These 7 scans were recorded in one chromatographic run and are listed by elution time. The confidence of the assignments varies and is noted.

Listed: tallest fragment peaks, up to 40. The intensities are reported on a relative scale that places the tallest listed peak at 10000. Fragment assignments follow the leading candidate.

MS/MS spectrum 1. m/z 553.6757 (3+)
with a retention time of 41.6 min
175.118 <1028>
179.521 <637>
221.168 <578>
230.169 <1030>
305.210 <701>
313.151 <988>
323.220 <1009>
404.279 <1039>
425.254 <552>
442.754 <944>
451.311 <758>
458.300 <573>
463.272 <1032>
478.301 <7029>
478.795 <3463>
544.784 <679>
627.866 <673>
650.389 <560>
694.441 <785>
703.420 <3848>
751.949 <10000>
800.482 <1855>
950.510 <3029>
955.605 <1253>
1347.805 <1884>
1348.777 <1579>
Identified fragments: 175.12: y1, 305.21: tag ion, 404.28: b1, 478.30: y6(2+), 627.87: y9(2+), 703.42: b4, 800.48: b5, 955.61: y6
Proposed peptides: {"(tmtpro)-VGLEPPPGK(tmtpro)R selected as M+1": "70%", "anything else": "30%"}

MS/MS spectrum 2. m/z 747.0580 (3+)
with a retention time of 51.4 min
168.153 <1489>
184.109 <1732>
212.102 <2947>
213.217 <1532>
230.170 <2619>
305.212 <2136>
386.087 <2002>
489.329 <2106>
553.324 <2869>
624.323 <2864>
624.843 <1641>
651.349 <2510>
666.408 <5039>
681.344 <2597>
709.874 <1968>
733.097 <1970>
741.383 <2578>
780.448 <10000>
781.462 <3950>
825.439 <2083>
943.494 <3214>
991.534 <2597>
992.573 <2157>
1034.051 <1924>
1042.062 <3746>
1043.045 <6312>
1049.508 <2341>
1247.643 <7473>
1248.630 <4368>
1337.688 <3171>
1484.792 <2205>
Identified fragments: 305.21: tag ion, 553.32: b2, 624.32: y11(2+), 651.35: y5, 666.41: b3, 681.34: y12(2+), 780.45: b4, 991.53: b6, 1247.64: y11
Proposed peptides: {"(tmtpro)-FTLNPNPTGVQNPHIER selected as M+1": "50%", "(tmtpro)-FTLNPN(deam)PTGVQNPHIER": "25%", "(tmtpro)-FTLNPNPTGVQN(deam)PHIER": "5%", "anything else": "20%"}
The 1 Da shift has two readings: isotope or deamidation.

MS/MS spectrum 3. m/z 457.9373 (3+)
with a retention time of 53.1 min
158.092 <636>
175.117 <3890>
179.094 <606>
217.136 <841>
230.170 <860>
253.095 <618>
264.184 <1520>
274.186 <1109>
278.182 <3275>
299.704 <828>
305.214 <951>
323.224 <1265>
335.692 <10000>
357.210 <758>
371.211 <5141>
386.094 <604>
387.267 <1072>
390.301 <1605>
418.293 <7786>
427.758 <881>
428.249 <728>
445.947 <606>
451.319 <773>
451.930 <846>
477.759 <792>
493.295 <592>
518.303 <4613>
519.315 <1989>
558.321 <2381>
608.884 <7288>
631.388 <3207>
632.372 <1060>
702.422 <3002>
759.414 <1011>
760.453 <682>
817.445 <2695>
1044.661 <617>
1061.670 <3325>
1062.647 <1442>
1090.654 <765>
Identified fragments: 158.09: y1-NH3, 175.12: y1, 274.19: y2, 278.18: b2(2+), 335.69: b3(2+), 371.21: b4(2+), 387.27: y3, 390.30: a1, 418.29: b1, 427.76: b5(2+), 451.93: prec-H2O(3+), 477.76: y8(2+), 518.30: y4, 631.39: y5, 702.42: y6, 817.45: y7
Proposed peptides: {"(tmtpro)-LHDAIMIVR": "99%"}
Modified residues: a TMTpro tag on the N-terminus

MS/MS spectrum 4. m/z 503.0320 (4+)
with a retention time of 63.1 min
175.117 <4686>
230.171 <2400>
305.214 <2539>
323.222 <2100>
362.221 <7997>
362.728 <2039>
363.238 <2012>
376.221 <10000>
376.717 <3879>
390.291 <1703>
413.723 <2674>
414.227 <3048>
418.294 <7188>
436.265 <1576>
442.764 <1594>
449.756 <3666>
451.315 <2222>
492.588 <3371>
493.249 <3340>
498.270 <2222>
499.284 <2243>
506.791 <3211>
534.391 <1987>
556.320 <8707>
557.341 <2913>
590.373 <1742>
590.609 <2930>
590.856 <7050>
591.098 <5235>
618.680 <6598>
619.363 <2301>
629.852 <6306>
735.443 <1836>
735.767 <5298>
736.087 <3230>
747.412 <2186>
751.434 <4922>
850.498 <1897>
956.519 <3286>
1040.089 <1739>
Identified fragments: 175.12: y1, 305.21: tag ion, 376.22: b4(2+), 418.29: b1, 449.76: b5(2+), 499.28: b6(2+), 506.79: y5(2+), 556.32: y6(2+), 629.85: y7(2+), 751.43: b4
Proposed peptides: {"(tmtpro)-LVN(-nh3)HFVEEFK(tmtpro)R": "40%", "anything else": "60%"}

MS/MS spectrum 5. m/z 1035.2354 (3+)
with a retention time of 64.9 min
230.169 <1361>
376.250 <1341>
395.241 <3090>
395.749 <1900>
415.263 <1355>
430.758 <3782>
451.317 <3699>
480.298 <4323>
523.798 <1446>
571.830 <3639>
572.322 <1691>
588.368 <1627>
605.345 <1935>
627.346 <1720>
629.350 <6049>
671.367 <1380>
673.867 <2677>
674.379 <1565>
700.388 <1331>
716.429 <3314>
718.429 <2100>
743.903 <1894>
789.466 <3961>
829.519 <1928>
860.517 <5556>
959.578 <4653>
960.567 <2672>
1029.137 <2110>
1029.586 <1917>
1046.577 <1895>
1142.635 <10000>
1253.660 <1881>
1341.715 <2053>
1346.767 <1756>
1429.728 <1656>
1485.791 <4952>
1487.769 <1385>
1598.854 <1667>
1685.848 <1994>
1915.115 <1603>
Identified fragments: 376.25: b1, 415.26: y5(2+), 451.32: y1, 571.83: y8(2+), 588.37: y2, 605.35: b4, 627.35: y9-NH3(2+), 671.37: y10(2+), 716.43: y4, 718.43: b5, 789.47: b6, 829.52: y5, 860.52: b7, 959.58: b8, 1142.64: y8, 1253.66: y9-NH3, 1341.72: y10, 1346.77: b13, 1485.79: y12, 1598.85: y13
Proposed peptides: {"(tmtpro)-AAASLAAVSGTAAASLGSAQPTDLGAHK(tmtpro) selected as M+1": "99%"}
Modified residues: a TMTpro tag on the N-terminus and a TMTpro tag on K28

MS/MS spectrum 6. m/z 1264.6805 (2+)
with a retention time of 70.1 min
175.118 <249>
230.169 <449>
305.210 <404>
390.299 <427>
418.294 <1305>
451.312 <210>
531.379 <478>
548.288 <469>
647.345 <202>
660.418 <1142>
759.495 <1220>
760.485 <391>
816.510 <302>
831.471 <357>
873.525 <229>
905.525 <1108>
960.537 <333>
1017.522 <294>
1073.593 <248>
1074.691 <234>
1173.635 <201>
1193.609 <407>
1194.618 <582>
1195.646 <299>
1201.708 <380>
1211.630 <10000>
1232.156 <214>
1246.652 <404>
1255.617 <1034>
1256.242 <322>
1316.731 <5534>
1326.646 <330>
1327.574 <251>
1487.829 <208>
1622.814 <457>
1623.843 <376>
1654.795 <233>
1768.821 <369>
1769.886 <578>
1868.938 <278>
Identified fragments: 175.12: y1, 305.21: tag ion, 390.30: a1, 418.29: b1, 531.38: b2, 548.29: y5, 647.35: y6, 660.42: b3, 759.50: b4, 816.51: b5, 831.47: y8, 873.53: b6, 1017.52: y10, 1193.61: y12-H2O, 1194.62: y12-NH3, 1201.71: b9, 1211.63: y12, 1316.73: b10, 1326.65: y13
Proposed peptides: {"(tmtpro)-ILEVGGSLQDPPGELAVTANSR selected as M+1": "99%"}
Modified residues: a TMTpro tag on the N-terminus

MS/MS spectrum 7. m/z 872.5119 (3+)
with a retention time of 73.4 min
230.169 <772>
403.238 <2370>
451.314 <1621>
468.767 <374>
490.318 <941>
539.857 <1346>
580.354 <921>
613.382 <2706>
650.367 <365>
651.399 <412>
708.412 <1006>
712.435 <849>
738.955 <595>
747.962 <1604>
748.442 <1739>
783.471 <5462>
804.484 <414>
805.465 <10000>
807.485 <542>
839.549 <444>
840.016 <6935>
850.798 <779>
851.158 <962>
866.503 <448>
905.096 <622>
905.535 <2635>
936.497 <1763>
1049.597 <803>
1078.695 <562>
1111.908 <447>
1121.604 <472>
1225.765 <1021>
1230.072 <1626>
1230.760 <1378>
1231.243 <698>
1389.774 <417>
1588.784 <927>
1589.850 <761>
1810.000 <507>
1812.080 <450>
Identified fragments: 403.24: y5(2+), 451.31: y1, 468.77: y6(2+), 490.32: b3(2+), 539.86: b4(2+), 580.35: y2, 613.38: b5(2+), 651.40: y3, 708.41: y4, 712.44: b7(2+), 738.96: b8-H2O(2+), 747.96: b8(2+), 783.47: b9(2+), 805.47: y5, 840.02: b10(2+), 866.50: prec-NH3(3+), 905.54: b11(2+), 936.50: y6, 1049.60: y7, 1078.70: b4, 1225.77: b5, 1389.77: y11
Proposed peptides: {"(tmtpro)-LK(tmtpro)EVFPTAALMPGAEK(tmtpro) selected as M+1": "99%"}
Modified residues: a TMTpro tag on the N-terminus, a TMTpro tag on K2 and a TMTpro tag on K16

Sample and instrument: Organisms in this study: Homo sapiens and Bos taurus. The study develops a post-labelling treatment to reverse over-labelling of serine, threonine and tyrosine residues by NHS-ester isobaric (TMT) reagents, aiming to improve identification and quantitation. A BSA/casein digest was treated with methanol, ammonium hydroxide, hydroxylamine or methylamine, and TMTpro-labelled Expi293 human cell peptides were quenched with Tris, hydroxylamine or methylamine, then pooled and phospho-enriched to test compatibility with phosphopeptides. Conditions of this sample: strain: Expi293; material: cell line tryptic peptides; treatment: Tris quench. The digestion used trypsin. These are HCD spectra acquired on Orbitrap Ascend.